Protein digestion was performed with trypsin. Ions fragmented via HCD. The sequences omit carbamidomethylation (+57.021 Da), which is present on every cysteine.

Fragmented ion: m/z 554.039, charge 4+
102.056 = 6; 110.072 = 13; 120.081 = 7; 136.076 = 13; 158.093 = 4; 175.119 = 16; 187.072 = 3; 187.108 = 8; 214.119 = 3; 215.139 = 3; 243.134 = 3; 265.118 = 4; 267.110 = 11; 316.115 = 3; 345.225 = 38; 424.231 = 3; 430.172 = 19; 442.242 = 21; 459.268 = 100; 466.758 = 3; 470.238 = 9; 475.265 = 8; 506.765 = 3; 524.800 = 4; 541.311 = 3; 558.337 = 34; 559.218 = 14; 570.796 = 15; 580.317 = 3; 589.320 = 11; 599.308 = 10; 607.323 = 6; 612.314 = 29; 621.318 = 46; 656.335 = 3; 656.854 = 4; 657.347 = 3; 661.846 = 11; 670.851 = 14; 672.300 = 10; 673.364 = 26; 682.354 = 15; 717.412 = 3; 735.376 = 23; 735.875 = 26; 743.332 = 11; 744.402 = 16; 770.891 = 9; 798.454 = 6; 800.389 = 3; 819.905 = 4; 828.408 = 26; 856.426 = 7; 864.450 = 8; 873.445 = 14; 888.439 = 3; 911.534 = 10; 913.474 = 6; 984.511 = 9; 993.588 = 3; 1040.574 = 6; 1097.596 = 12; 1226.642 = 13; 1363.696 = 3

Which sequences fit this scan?
1. YEHELALRQTVEADVNGLR (confidence 0.99)

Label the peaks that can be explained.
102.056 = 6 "imm. E"; 110.072 = 13 "imm. H"; 120.081 = 7 "unassigned"; 136.076 = 13 "imm. Y"; 158.093 = 4 "y(1)-NH3"; 175.119 = 16 "y(1)"; 187.072 = 3 "int AD"; 187.108 = 8 "unassigned"; 214.119 = 3 "int VN"; 215.139 = 3 "int EL-CO"; 243.134 = 3 "int EL"; 265.118 = 4 "a(2)"; 267.110 = 11 "int EH"; 316.115 = 3 "int EAD"; 345.225 = 38 "y(3)"; 424.231 = 3 "unassigned"; 430.172 = 19 "b(3)"; 442.242 = 21 "y(4)-NH3"; 459.268 = 100 "y(4)"; 466.758 = 3 "unassigned"; 470.238 = 9 "unassigned"; 475.265 = 8 "unassigned"; 506.765 = 3 "b(8)²⁺"; 524.800 = 4 "unassigned"; 541.311 = 3 "y(5)-NH3"; 558.337 = 34 "y(5)"; 559.218 = 14 "b(4)"; 570.796 = 15 "b(9)²⁺"; 580.317 = 3 "unassigned"; 589.320 = 11 "unassigned"; 599.308 = 10 "unassigned"; 607.323 = 6 "unassigned"; 612.314 = 29 "b(10)-H2O²⁺"; 621.318 = 46 "b(10)²⁺"; 656.335 = 3 "y(6)-NH3"; 656.854 = 4 "unassigned"; 657.347 = 3 "unassigned"; 661.846 = 11 "b(11)-H2O²⁺"; 670.851 = 14 "b(11)²⁺"; 672.300 = 10 "b(5)"; 673.364 = 26 "y(6)"; 682.354 = 15 "unassigned"; 717.412 = 3 "unassigned"; 735.376 = 23 "b(12)²⁺"; 735.875 = 26 "b(12)²⁺ iso1"; 743.332 = 11 "b(6)"; 744.402 = 16 "y(7)"; 770.891 = 9 "b(13)²⁺"; 798.454 = 6 "unassigned"; 800.389 = 3 "unassigned"; 819.905 = 4 "unassigned"; 828.408 = 26 "b(14)²⁺"; 856.426 = 7 "b(7)"; 864.450 = 8 "unassigned"; 873.445 = 14 "y(8)"; 888.439 = 3 "unassigned"; 911.534 = 10 "unassigned"; 913.474 = 6 "unassigned"; 984.511 = 9 "unassigned"; 993.588 = 3 "unassigned"; 1040.574 = 6 "unassigned"; 1097.596 = 12 "unassigned"; 1226.642 = 13 "unassigned"; 1363.696 = 3 "unassigned"

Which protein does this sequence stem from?
Keratin, type I cytoskeletal 16 (KRT16, P08779), residues 206 to 224.

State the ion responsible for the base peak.
Peak at m/z 459.268, assigned y(4): the last 4 residues (NGLR), charge 1+.

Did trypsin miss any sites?
1; cleavage was missed after R8.

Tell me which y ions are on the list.
y1, y3, y4, y5, y6, y7 and y8.